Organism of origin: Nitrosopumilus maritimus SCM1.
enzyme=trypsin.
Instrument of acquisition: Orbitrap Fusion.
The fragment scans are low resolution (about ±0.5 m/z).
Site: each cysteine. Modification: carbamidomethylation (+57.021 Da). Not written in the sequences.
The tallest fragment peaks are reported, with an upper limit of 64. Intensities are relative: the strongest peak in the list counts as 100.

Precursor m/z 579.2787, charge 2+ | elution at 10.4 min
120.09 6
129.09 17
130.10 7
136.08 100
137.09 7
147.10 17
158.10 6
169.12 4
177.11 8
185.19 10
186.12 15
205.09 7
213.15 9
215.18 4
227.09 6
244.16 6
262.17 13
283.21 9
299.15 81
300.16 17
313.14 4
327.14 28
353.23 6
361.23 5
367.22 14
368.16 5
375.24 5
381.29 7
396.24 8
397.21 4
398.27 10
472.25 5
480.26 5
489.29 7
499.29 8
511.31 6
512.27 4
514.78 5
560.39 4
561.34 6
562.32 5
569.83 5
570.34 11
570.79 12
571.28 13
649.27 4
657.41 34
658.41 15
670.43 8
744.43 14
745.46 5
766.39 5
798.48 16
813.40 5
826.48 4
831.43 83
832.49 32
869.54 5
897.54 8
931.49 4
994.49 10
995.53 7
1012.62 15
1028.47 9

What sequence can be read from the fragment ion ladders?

Precursor at m/z 579.2787 and 2+, hence neutral mass 1156.543 Da.

y series, C-terminal residue first, counted from water plus a proton (19.018):
y1 147.10: +128.08 = K/Q
y2 262.17: +115.07 = D
y3 375.24: +113.07 = L/I
y4 489.29: +114.05 = N
y5 560.39: +71.10 = A
y6 657.41: +97.02 = P
y7 744.43: +87.02 = S
y8 831.43: +87.00 = S
y9 994.49: +163.06 = Y
The last y ion falls 163.06 short of MH+, which corresponds to Y

The matched peptide is YYSSPANLDK, calculated mass 1156.540 Da. The steps do not tell L from I or K from Q, so the letters chosen there are not shown by the ladders.

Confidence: confident, 99%
What each peak is: 831.43 y8, 299.15 a2, 657.41 y6, 832.49 y8 isotope, 327.14 b2, 147.10 y1, 129.09 y1-H2O, 658.41 y6 isotope, 744.43 y7, 262.17 y2, 570.34 prec-H2O 2+, 994.49 y9, 396.24 b3-H2O, 489.29 y4, 995.53 y9 isotope, 244.16 y2-H2O, 375.24 y3, 472.25 y4-NH3, 766.39 b7-NH3, 745.46 y7 isotope, 813.40 y8-H2O, 560.39 y5